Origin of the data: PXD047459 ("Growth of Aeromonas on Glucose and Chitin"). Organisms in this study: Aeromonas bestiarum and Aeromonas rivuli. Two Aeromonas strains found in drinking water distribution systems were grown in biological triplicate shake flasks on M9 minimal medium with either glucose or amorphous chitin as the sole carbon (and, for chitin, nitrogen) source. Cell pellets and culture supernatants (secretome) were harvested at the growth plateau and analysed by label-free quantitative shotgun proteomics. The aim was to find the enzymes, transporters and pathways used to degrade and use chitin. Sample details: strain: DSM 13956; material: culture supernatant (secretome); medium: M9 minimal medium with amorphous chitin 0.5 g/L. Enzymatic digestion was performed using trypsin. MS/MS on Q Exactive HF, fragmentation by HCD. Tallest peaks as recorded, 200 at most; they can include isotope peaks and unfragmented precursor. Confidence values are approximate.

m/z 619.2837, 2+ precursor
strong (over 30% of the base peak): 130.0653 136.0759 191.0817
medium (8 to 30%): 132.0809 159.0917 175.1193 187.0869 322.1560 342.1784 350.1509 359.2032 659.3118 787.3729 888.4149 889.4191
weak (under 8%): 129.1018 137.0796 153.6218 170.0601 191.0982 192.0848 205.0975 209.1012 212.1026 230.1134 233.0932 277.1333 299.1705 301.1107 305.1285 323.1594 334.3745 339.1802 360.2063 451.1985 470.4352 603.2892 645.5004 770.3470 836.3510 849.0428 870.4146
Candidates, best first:
  YWTQGNEPSR, 99%
Modifications: none
Elemental formula: C54H76N16O18
Theoretical neutral mass: 1236.5523 Da
Precursor mass error: +0.4 ppm
Neutral mass: 1236.553 Da
Order not fixed by the main ion series: Y1-W2, G5-E7, P8-S9
What each peak is:
- y1+, 175.12
- y3+, 359.20
- y6+, 659.31
- y7+, 787.37
- y8+, 888.41
- b2+, 350.15
- b3+, 451.20
- y3-NH3+, 342.18
- y7-NH3+, 770.35
- y8-H2O+, 870.41
- a2+, 322.16
- internal-TQ-H2O, 212.10
- internal-TQ, 230.11
- Y immonium, 136.08
- W immonium, 159.09
- Y immonium iso1, 137.08
- a2+ iso1, 323.16
- y3+ iso1, 360.21
- y8+ iso1, 889.42